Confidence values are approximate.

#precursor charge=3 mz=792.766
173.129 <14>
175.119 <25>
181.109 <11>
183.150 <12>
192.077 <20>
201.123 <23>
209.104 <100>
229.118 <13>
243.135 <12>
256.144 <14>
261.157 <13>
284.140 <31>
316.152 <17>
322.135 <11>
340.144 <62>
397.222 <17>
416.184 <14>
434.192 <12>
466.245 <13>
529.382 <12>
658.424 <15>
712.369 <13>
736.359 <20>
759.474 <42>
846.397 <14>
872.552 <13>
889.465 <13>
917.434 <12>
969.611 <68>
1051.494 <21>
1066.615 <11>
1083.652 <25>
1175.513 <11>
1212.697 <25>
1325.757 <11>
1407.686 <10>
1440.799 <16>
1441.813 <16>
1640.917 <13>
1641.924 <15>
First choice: AHMPWLSIDLENPLTEILKR
Certainty: almost certain, 99%
Calculated mass: 2375.2671 Da
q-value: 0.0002
From protein: Nucleoredoxin (BN1205_023230, A0A0F7UXJ4)
Residues: 127-146
Precursor neutral mass: 2375.276 Da
Order not shown by the fragments: A1-H2, P4-L6, S7-I8, I17-K19
Peaks accounted for:
173.129 <14> [internal-LS-CO]
175.119 <25> [y1]
181.109 <11> [a2]
183.150 <12> [unknown]
192.077 <20> [unknown]
201.123 <23> [internal-LS]
209.104 <100> [b2]
229.118 <13> [internal-ID]
243.135 <12> [internal-LE]
256.144 <14> [internal-PW-CO]
261.157 <13> [unknown]
284.140 <31> [internal-PW]
316.152 <17> [internal-SID]
322.135 <11> [b3-H2O]
340.144 <62> [b3]
397.222 <17> [internal-PWL]
416.184 <14> [unknown]
434.192 <12> [unknown]
466.245 <13> [unknown]
529.382 <12> [y4]
658.424 <15> [y5]
712.369 <13> [internal-PWLSID]
736.359 <20> [b6]
759.474 <42> [y6]
846.397 <14> [unknown]
872.552 <13> [y7]
889.465 <13> [unknown]
917.434 <12> [unknown]
969.611 <68> [y8]
1051.494 <21> [b9]
1066.615 <11> [y9-NH3]
1083.652 <25> [y9]
1175.513 <11> [unknown]
1212.697 <25> [y10]
1325.757 <11> [unknown]
1407.686 <10> [b12]
1440.799 <16> [y12]
1441.813 <16> [y12 13C]
1640.917 <13> [y14]
1641.924 <15> [y14 13C]

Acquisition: Sampled organism(s): Toxoplasma gondii RH. Experimental condition: strain: RH TIR1; material: tachyzoites grown in human foreskin fibroblasts; genotype: VMP1 auxin-inducible degron, HA-tagged; treatment: no auxin (IAA); time: 48 h post-infection; extract: anti-HA immunoprecipitate. Proteolytic enzyme: trypsin. These are HCD spectra acquired on Q Exactive HF.